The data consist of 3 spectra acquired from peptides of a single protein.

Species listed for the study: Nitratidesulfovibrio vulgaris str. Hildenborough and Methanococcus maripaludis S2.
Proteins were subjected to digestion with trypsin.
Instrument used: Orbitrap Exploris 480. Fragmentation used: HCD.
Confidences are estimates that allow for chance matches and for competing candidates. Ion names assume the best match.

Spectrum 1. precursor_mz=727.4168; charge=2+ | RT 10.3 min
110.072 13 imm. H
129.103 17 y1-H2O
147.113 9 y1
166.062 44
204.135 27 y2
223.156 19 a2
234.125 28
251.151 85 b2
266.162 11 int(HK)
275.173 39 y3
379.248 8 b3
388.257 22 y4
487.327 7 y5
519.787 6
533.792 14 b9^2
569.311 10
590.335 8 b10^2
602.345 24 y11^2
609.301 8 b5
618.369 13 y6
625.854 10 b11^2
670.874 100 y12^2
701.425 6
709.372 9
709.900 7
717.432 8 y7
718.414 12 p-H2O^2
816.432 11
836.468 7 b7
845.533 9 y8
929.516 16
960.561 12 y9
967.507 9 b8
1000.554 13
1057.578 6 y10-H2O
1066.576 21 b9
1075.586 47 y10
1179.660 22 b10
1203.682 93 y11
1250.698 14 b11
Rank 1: IHKDDKVMVIAGK
ID confidence: 0.99

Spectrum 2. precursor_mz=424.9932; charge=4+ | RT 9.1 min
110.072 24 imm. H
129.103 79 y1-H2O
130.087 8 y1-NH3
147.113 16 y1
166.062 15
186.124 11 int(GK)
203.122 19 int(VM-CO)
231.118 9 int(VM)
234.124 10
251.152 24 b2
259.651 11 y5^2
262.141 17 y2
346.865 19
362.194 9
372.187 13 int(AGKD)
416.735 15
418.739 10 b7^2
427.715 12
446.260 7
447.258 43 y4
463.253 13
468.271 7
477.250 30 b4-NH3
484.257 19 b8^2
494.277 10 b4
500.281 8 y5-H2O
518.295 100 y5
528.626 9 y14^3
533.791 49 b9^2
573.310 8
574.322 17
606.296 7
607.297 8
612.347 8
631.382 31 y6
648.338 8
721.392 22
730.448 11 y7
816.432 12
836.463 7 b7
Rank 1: IHKDDKVMVIAGKDK
ID confidence: 0.99

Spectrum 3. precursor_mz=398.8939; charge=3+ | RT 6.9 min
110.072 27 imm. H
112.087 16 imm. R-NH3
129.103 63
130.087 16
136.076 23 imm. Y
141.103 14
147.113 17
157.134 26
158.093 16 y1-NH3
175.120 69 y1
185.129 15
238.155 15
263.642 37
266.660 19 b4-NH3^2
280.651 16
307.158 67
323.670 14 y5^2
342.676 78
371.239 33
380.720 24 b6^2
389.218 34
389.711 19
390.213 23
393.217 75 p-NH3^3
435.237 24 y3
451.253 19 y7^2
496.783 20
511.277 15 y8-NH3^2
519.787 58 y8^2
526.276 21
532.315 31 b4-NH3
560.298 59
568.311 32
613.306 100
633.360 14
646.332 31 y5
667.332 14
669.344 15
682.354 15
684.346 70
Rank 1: RHVRPNPYR
ID confidence: 0.99

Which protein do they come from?
Large ribosomal subunit protein uL24 (rplX, Q72CG9, Nitratidesulfovibrio vulgaris).

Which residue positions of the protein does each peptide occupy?
IHKDDKVMVIAGK (6-18), IHKDDKVMVIAGKDK (6-20), RHVRPNPYR (46-54).

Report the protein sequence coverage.
Sequence coverage: 24/107 residues, 22%.